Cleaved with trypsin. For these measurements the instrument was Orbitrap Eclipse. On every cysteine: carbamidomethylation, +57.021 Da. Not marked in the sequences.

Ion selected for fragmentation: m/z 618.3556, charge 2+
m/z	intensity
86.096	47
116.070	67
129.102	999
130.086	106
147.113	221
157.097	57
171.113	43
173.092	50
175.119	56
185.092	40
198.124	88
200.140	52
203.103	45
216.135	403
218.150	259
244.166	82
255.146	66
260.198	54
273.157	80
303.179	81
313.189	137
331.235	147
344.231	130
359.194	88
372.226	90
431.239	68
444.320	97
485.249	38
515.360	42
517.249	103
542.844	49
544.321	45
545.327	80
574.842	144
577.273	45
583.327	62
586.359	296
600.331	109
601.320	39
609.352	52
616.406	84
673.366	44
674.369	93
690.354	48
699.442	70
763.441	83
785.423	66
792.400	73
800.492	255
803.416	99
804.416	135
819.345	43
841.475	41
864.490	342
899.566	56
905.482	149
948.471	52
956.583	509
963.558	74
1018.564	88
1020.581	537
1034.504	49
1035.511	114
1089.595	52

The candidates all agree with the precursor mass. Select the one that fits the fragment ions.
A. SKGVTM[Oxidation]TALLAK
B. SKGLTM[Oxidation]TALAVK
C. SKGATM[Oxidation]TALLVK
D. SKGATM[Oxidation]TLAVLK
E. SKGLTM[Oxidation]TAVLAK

SKGVTM[Oxidation]TALLAK, labeled A. The counts of b and y ions that match are 18 for A, 7 for B, 7 for C, 8 for D and 11 for E.

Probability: 99%
Fragment annotation: imm(L/I) at 86.096, y1-H2O at 129.102, y1-NH3 at 130.086, y1 at 147.113, internal GV at 157.097, internal TA at 173.092, b2-H2O at 198.124, y2-H2O at 200.140, b2 at 216.135, y2 at 218.150, b3-H2O at 255.146, b3 at 273.157, y3 at 331.235, a4 at 344.231, b4 at 372.226, y4 at 444.320, y5 at 515.360, y11-CH4SO(2+) at 542.844, y11(2+) at 574.842, p-CH4SO(2+) at 586.359, p-H2O(2+) at 609.352, y6 at 616.406, y7-CH4SO at 699.442, y7 at 763.441, b8 at 792.400, y8-CH4SO at 800.492, b9-CH4SO at 841.475, y8 at 864.490, y9-CH4SO at 899.566, b9 at 905.482, y10-CH4SO at 956.583, y9 at 963.558, b10 at 1018.564, y10 at 1020.581, b11 at 1089.595